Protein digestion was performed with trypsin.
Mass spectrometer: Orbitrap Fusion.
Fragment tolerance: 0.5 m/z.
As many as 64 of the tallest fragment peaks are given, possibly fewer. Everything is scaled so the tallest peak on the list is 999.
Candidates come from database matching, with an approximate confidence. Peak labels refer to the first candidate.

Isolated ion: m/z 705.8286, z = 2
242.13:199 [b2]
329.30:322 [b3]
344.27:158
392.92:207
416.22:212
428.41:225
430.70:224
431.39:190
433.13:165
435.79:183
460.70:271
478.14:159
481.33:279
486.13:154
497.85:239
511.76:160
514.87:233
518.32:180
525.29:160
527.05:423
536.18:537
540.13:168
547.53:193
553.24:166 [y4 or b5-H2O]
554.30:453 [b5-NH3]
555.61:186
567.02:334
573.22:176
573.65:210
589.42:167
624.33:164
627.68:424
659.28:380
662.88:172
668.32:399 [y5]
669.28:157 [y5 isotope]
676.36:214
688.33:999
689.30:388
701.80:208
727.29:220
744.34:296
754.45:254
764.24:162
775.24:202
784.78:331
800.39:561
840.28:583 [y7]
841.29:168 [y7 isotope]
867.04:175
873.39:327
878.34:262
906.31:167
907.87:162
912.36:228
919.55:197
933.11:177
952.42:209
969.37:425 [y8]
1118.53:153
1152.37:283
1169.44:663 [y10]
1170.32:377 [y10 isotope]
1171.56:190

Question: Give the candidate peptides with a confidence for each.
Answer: LQSIEGDDTNYR
Estimated confidence: near certain

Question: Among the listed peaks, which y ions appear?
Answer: y5, y7, y8 and y10.

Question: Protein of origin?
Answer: DUF790 family protein (Tery_2122, Q113G7), residues 53 to 64.

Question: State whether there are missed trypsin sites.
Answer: No, none.

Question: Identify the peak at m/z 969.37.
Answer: m/z 969.37: y8, the last 8 residues (EGDDTNYR), charge 1+.